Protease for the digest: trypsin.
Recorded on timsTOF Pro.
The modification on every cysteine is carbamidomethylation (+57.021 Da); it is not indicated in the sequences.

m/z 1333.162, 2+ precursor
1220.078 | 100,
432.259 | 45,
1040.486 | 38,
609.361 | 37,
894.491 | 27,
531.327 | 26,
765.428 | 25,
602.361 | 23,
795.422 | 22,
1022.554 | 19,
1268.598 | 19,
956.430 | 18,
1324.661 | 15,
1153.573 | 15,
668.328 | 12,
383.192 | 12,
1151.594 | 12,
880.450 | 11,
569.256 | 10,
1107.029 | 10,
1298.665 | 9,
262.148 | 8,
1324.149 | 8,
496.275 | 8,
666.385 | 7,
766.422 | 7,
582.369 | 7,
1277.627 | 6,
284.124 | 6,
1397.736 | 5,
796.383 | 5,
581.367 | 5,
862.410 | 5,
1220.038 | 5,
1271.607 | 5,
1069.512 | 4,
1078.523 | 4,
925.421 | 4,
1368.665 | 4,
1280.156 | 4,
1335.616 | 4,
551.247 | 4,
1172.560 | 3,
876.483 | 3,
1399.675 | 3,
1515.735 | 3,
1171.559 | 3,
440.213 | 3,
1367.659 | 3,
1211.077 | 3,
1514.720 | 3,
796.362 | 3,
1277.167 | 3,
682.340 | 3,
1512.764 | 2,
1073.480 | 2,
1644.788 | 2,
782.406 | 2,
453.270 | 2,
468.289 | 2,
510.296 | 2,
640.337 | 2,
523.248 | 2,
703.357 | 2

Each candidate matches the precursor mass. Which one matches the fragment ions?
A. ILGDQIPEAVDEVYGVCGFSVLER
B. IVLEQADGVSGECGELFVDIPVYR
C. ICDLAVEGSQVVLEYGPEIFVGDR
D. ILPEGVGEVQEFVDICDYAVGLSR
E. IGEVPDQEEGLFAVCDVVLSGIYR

Option: D; peptide: ILPEGVGEVQEFVDICDYAVGLSR. Count of matched b and y ions: 3 for A, 0 for B, 3 for C, 26 for D and 2 for E.

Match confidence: near certain, 99%
Labelled peaks: y2 = 262.148; int PEG = 284.124; int PEGV = 383.192; y4 = 432.259; int PEGVG = 440.213; b4 = 453.270; b5 = 510.296; y5 = 531.327; int PEGVGE = 569.256; a6 = 581.367; y6 = 602.361; b6 = 609.361; b7 = 666.385; y7 = 765.428; b8 = 795.422; b9-H2O = 876.483; y8 = 880.450; b9 = 894.491; b10 = 1022.554; y9 = 1040.486; y19-H2O++ = 1069.512; y19++ = 1078.523; y20++ = 1107.029; b11 = 1151.594; y10 = 1153.573; y21++ = 1171.559; y22-H2O++ = 1211.077; y22++ = 1220.078; y11 = 1268.598; b12 = 1298.665; parent-H2O++ = 1324.149; parent-NH3++ = 1324.661; y12 = 1367.659; y12 isotope = 1368.665; b13 = 1397.736; b14 = 1512.764; y13 = 1514.720; y13 isotope = 1515.735